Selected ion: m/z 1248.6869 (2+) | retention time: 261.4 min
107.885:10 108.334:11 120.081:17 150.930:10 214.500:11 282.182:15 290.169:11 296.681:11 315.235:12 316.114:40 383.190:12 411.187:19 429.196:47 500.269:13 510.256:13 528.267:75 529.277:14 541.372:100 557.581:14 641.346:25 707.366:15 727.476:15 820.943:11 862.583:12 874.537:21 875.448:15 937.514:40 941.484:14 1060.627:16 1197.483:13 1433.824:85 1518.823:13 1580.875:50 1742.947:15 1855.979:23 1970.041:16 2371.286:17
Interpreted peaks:
541.372 y5
727.476 y7
874.537 y8
1060.627 y9
1433.824 y12
1580.875 y13
1855.979 y15
316.114 b3
429.196 b4
528.267 b5
641.346 b6
411.187 b4-H2O
510.256 b5-H2O
500.269 a5
282.182 internal PAI
120.081 imm F
Proposed peptides:
  EADLVIFQFPLYWFSVPAILK | near certain, 99%
Molecular formula: C126H182N24O29 | Monoisotopic mass: 2495.3505 Da | Precursor error: +3.5 ppm | Share of listed intensity explained: 66% | Protein: Ribosyldihydronicotinamide dehydrogenase [quinone] (NQO2, P16083) | Position in protein: 94-114 | Stretches of unproven order: E1-D3, F7-Q8, P10-Y12, S15-V16, P17-K21

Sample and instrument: Sample source (organism): Homo sapiens. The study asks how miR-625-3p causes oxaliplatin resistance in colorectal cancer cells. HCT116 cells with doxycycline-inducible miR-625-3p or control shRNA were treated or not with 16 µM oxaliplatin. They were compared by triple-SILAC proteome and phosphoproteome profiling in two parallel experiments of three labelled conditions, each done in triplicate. Sample conditions: strain: HCT116; material: cells; medium: SILAC RPMI 1640 with dialysed fetal bovine serum; method: triple SILAC, Q Exactive DDA Top12 proteome. Digested with trypsin. Acquired with HCD fragmentation.